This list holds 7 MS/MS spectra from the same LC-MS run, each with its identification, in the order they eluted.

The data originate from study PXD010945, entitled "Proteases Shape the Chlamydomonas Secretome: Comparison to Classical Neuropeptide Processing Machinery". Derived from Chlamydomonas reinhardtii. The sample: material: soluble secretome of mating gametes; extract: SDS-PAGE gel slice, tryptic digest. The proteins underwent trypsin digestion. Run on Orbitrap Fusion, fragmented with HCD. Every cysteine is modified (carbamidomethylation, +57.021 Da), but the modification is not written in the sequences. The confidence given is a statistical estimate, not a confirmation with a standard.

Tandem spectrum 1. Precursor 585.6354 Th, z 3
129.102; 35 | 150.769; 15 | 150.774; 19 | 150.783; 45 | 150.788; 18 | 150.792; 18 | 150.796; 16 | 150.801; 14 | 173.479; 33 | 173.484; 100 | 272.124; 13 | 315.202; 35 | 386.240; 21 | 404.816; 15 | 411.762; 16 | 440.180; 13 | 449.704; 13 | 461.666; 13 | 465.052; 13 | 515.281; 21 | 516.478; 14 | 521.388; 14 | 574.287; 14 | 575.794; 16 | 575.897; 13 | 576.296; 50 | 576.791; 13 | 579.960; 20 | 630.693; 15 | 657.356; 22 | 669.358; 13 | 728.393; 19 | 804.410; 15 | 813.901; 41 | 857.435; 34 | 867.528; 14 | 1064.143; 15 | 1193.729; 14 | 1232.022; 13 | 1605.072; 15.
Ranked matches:
* KDEKPATQEAAAEAPAK [near certain]
Calculated monoisotopic mass: 1753.8846 Da | Bonds covered: 8 of 16
Matched peaks:
129.102; 35 (y1-H2O+) | 150.769; 15 (n/a) | 150.774; 19 (n/a) | 150.783; 45 (n/a) | 150.788; 18 (n/a) | 150.792; 18 (n/a) | 150.796; 16 (n/a) | 150.801; 14 (n/a) | 173.479; 33 (n/a) | 173.484; 100 (n/a) | 272.124; 13 (internal EAA) | 315.202; 35 (y3+) | 386.240; 21 (y4+) | 404.816; 15 (n/a) | 411.762; 16 (n/a) | 440.180; 13 (n/a) | 449.704; 13 (n/a) | 461.666; 13 (n/a) | 465.052; 13 (n/a) | 515.281; 21 (y5+) | 516.478; 14 (n/a) | 521.388; 14 (n/a) | 574.287; 14 (n/a) | 575.794; 16 (n/a) | 575.897; 13 (n/a) | 576.296; 50 (n/a) | 576.791; 13 (n/a) | 579.960; 20 (precursor-NH3+++) | 630.693; 15 (n/a) | 657.356; 22 (y7+) | 669.358; 13 (b6+) | 728.393; 19 (y8+) | 804.410; 15 (n/a) | 813.901; 41 (y16++) | 857.435; 34 (y9+) | 867.528; 14 (n/a) | 1064.143; 15 (n/a) | 1193.729; 14 (n/a) | 1232.022; 13 (n/a) | 1605.072; 15 (n/a).

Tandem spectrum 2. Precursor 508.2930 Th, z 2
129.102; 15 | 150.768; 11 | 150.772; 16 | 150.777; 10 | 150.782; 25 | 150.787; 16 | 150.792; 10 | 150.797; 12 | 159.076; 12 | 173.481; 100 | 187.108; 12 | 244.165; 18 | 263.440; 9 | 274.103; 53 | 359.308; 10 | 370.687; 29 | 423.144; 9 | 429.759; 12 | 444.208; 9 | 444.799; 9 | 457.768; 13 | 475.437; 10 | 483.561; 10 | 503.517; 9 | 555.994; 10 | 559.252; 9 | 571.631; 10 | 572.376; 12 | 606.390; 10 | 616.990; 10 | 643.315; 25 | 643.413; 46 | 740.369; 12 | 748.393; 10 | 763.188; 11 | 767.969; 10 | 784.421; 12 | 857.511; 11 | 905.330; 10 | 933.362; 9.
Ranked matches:
* TGDVASLKPK [near certain]
Calculated monoisotopic mass: 1014.5710 Da | Bonds covered: 6 of 9
Matched peaks:
129.102; 15 (y1-H2O+) | 150.768; 11 (n/a) | 150.772; 16 (n/a) | 150.777; 10 (n/a) | 150.782; 25 (n/a) | 150.787; 16 (n/a) | 150.792; 10 (n/a) | 150.797; 12 (n/a) | 159.076; 12 (b2+) | 173.481; 100 (n/a) | 187.108; 12 (n/a) | 244.165; 18 (y2+) | 263.440; 9 (n/a) | 274.103; 53 (b3+) | 359.308; 10 (n/a) | 370.687; 29 (n/a) | 423.144; 9 (n/a) | 429.759; 12 (n/a) | 444.208; 9 (b5+) | 444.799; 9 (n/a) | 457.768; 13 (y9++) | 475.437; 10 (n/a) | 483.561; 10 (n/a) | 503.517; 9 (n/a) | 555.994; 10 (n/a) | 559.252; 9 (n/a) | 571.631; 10 (n/a) | 572.376; 12 (y5+) | 606.390; 10 (n/a) | 616.990; 10 (n/a) | 643.315; 25 (n/a) | 643.413; 46 (y6+) | 740.369; 12 (n/a) | 748.393; 10 (n/a) | 763.188; 11 (n/a) | 767.969; 10 (n/a) | 784.421; 12 (n/a) | 857.511; 11 (y8+) | 905.330; 10 (n/a) | 933.362; 9 (n/a).

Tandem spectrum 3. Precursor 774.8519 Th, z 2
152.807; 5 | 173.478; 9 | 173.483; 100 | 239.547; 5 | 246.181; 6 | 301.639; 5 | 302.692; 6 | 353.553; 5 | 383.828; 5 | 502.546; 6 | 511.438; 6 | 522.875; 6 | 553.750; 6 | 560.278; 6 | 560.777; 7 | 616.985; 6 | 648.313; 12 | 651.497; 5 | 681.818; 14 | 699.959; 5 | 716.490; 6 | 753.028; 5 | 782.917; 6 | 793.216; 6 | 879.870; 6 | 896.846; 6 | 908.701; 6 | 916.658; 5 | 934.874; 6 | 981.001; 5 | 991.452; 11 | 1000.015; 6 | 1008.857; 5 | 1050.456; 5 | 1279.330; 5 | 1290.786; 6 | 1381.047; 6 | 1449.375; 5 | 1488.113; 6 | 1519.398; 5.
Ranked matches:
* GEAGDKDEVACLER [very likely]
Calculated monoisotopic mass: 1547.6886 Da | Bonds covered: 4 of 13
Matched peaks:
152.807; 5 (n/a) | 173.478; 9 (n/a) | 173.483; 100 (n/a) | 239.547; 5 (n/a) | 246.181; 6 (n/a) | 301.639; 5 (n/a) | 302.692; 6 (n/a) | 353.553; 5 (n/a) | 383.828; 5 (n/a) | 502.546; 6 (n/a) | 511.438; 6 (n/a) | 522.875; 6 (n/a) | 553.750; 6 (n/a) | 560.278; 6 (y9++) | 560.777; 7 (y9++ isotope) | 616.985; 6 (n/a) | 648.313; 12 (y5+) | 651.497; 5 (n/a) | 681.818; 14 (y12++) | 699.959; 5 (n/a) | 716.490; 6 (n/a) | 753.028; 5 (n/a) | 782.917; 6 (n/a) | 793.216; 6 (n/a) | 879.870; 6 (n/a) | 896.846; 6 (n/a) | 908.701; 6 (n/a) | 916.658; 5 (n/a) | 934.874; 6 (n/a) | 981.001; 5 (n/a) | 991.452; 11 (y8+) | 1000.015; 6 (n/a) | 1008.857; 5 (n/a) | 1050.456; 5 (n/a) | 1279.330; 5 (n/a) | 1290.786; 6 (n/a) | 1381.047; 6 (n/a) | 1449.375; 5 (n/a) | 1488.113; 6 (n/a) | 1519.398; 5 (n/a).

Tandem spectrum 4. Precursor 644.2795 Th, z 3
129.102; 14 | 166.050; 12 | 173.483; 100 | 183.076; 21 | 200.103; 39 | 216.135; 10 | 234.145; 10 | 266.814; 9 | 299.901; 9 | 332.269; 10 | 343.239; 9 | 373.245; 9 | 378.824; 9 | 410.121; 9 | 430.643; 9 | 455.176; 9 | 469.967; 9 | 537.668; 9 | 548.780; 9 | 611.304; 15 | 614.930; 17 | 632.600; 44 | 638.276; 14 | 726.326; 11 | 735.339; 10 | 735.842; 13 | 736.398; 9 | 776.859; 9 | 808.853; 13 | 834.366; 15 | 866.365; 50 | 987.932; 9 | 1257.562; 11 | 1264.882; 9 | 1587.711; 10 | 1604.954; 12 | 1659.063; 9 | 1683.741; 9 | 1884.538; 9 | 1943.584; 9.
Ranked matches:
* AQDM[Oxidation]EEDEEVKFETSK [very likely]
Calculated monoisotopic mass: 1929.8150 Da | Bonds covered: 6 of 15
Matched peaks:
129.102; 14 (y1-H2O+) | 166.050; 12 (n/a) | 173.483; 100 (n/a) | 183.076; 21 (b2-NH3+) | 200.103; 39 (b2+) | 216.135; 10 (y2-H2O+) | 234.145; 10 (y2+) | 266.814; 9 (n/a) | 299.901; 9 (n/a) | 332.269; 10 (n/a) | 343.239; 9 (n/a) | 373.245; 9 (n/a) | 378.824; 9 (n/a) | 410.121; 9 (n/a) | 430.643; 9 (n/a) | 455.176; 9 (n/a) | 469.967; 9 (n/a) | 537.668; 9 (n/a) | 548.780; 9 (y9++) | 611.304; 15 (y5+) | 614.930; 17 (n/a) | 632.600; 44 (n/a) | 638.276; 14 (precursor-H2O+++) | 726.326; 11 (y12-H2O++) | 735.339; 10 (y12++) | 735.842; 13 (y12++ isotope) | 736.398; 9 (n/a) | 776.859; 9 (y13-CH4SO++) | 808.853; 13 (y13++) | 834.366; 15 (y14-CH4SO++) | 866.365; 50 (y14++) | 987.932; 9 (n/a) | 1257.562; 11 (n/a) | 1264.882; 9 (n/a) | 1587.711; 10 (n/a) | 1604.954; 12 (n/a) | 1659.063; 9 (n/a) | 1683.741; 9 (n/a) | 1884.538; 9 (n/a) | 1943.584; 9 (n/a).

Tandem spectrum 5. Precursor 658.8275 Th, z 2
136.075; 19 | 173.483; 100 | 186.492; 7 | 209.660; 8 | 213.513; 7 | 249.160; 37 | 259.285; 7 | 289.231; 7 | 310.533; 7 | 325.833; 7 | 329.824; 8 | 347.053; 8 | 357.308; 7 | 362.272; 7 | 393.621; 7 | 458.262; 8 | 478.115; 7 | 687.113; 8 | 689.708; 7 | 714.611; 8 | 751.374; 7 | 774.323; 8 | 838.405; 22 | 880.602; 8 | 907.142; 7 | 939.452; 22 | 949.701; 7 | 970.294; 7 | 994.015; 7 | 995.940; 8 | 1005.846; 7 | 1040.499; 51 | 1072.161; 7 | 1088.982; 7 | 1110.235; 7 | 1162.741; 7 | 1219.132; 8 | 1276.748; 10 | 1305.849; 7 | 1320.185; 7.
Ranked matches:
* YITTSGNYEIR [very likely]
Calculated monoisotopic mass: 1315.6408 Da | Bonds covered: 4 of 10
Matched peaks:
136.075; 19 (imm Y) | 173.483; 100 (n/a) | 186.492; 7 (n/a) | 209.660; 8 (n/a) | 213.513; 7 (n/a) | 249.160; 37 (a2+) | 259.285; 7 (n/a) | 289.231; 7 (n/a) | 310.533; 7 (n/a) | 325.833; 7 (n/a) | 329.824; 8 (n/a) | 347.053; 8 (n/a) | 357.308; 7 (n/a) | 362.272; 7 (n/a) | 393.621; 7 (n/a) | 458.262; 8 (n/a) | 478.115; 7 (n/a) | 687.113; 8 (n/a) | 689.708; 7 (n/a) | 714.611; 8 (n/a) | 751.374; 7 (y6+) | 774.323; 8 (n/a) | 838.405; 22 (y7+) | 880.602; 8 (n/a) | 907.142; 7 (n/a) | 939.452; 22 (y8+) | 949.701; 7 (n/a) | 970.294; 7 (n/a) | 994.015; 7 (n/a) | 995.940; 8 (n/a) | 1005.846; 7 (n/a) | 1040.499; 51 (y9+) | 1072.161; 7 (n/a) | 1088.982; 7 (n/a) | 1110.235; 7 (n/a) | 1162.741; 7 (n/a) | 1219.132; 8 (n/a) | 1276.748; 10 (n/a) | 1305.849; 7 (n/a) | 1320.185; 7 (n/a).

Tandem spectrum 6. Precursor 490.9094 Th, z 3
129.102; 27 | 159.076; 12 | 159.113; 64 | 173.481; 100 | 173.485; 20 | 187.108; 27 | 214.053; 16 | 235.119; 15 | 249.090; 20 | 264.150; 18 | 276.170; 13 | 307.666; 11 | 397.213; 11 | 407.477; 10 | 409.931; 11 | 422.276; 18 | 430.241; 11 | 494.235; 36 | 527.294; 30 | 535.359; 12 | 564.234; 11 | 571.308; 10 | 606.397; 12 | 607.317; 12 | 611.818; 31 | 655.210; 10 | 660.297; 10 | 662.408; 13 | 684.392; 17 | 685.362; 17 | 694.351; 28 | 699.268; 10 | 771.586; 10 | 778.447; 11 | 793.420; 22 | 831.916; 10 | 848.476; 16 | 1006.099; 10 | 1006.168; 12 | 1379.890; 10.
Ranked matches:
* TM[Oxidation]VTDEGDAIFKK [near certain]
Calculated monoisotopic mass: 1469.7072 Da | Bonds covered: 6 of 12
Matched peaks:
129.102; 27 (y1-H2O+) | 159.076; 12 (n/a) | 159.113; 64 (n/a) | 173.481; 100 (n/a) | 173.485; 20 (n/a) | 187.108; 27 (n/a) | 214.053; 16 (n/a) | 235.119; 15 (n/a) | 249.090; 20 (b2+) | 264.150; 18 (n/a) | 276.170; 13 (n/a) | 307.666; 11 (n/a) | 397.213; 11 (n/a) | 407.477; 10 (n/a) | 409.931; 11 (n/a) | 422.276; 18 (y3+) | 430.241; 11 (n/a) | 494.235; 36 (n/a) | 527.294; 30 (n/a) | 535.359; 12 (y4+) | 564.234; 11 (b5+) | 571.308; 10 (n/a) | 606.397; 12 (y5+) | 607.317; 12 (n/a) | 611.818; 31 (y11++) | 655.210; 10 (n/a) | 660.297; 10 (n/a) | 662.408; 13 (n/a) | 684.392; 17 (n/a) | 685.362; 17 (n/a) | 694.351; 28 (n/a) | 699.268; 10 (n/a) | 771.586; 10 (n/a) | 778.447; 11 (y7+) | 793.420; 22 (n/a) | 831.916; 10 (n/a) | 848.476; 16 (n/a) | 1006.099; 10 (n/a) | 1006.168; 12 (n/a) | 1379.890; 10 (n/a).
Another precursor seems to contribute: DKVVEIVASPSAPR, 3+, precursor 489.94. Ions: y4+ (430.241), y5+ (527.294), b5+ (571.308), b6+ (684.392), y7+ (685.362)

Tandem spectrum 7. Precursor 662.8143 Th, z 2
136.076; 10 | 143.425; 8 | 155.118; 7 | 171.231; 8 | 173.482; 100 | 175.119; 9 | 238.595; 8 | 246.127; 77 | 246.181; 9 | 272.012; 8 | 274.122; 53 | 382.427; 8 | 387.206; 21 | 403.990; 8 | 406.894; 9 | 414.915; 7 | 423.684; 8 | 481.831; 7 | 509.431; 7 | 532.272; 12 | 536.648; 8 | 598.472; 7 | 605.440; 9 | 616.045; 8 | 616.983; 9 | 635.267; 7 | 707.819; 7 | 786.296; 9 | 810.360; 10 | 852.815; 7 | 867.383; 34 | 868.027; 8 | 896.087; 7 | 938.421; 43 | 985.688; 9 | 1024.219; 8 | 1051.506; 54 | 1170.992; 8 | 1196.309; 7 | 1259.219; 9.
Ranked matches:
* CLLAGYDNGDVK [near certain]
Calculated monoisotopic mass: 1323.6129 Da | Bonds covered: 6 of 11
Matched peaks:
136.076; 10 (imm Y) | 143.425; 8 (n/a) | 155.118; 7 (n/a) | 171.231; 8 (n/a) | 173.482; 100 (n/a) | 175.119; 9 (n/a) | 238.595; 8 (n/a) | 246.127; 77 (a2+) | 246.181; 9 (y2+) | 272.012; 8 (n/a) | 274.122; 53 (b2+) | 382.427; 8 (n/a) | 387.206; 21 (b3+) | 403.990; 8 (n/a) | 406.894; 9 (n/a) | 414.915; 7 (n/a) | 423.684; 8 (n/a) | 481.831; 7 (n/a) | 509.431; 7 (n/a) | 532.272; 12 (y5+) | 536.648; 8 (n/a) | 598.472; 7 (n/a) | 605.440; 9 (n/a) | 616.045; 8 (n/a) | 616.983; 9 (n/a) | 635.267; 7 (n/a) | 707.819; 7 (n/a) | 786.296; 9 (n/a) | 810.360; 10 (y7+) | 852.815; 7 (n/a) | 867.383; 34 (y8+) | 868.027; 8 (n/a) | 896.087; 7 (n/a) | 938.421; 43 (y9+) | 985.688; 9 (n/a) | 1024.219; 8 (n/a) | 1051.506; 54 (y10+) | 1170.992; 8 (n/a) | 1196.309; 7 (n/a) | 1259.219; 9 (n/a).